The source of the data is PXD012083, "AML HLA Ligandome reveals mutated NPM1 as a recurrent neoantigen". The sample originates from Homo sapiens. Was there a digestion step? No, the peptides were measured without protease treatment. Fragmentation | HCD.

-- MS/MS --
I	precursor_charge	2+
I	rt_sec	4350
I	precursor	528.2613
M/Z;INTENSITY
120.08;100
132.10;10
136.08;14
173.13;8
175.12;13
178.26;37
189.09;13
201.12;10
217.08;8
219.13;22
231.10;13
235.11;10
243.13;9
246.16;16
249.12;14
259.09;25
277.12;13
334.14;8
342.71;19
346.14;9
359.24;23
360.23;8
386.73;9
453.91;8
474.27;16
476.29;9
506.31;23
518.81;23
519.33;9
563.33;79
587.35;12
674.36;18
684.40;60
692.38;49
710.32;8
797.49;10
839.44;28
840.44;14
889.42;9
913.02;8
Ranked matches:
1. ESFEGFIAR (near certain)
Calculated mass: 1054.5084 Da
Precursor mass error: -0.3 ppm
Bonds covered: 7 of 8
Observed mass: 1054.508 Da
Order not fixed by the main ion series: E1-S2
Matched peaks: 175.12 [y1 +R] | 246.16 [y2 +A] | 359.24 [y3 +I] | 506.31 [y4 +F] | 563.33 [y5 +G] | 692.38 [y6 +E] | 839.44 [y7 +F] | 217.08 [b2 +ES] | 674.36 [y6-H2O] | 346.14 [b3-H2O] | 189.09 [a2] | 235.11 [int(SF)] | 249.12 [int(FE-CO)] | 277.12 [int(FE)] | 334.14 [int(FEG)] | 120.08 [Imm-F]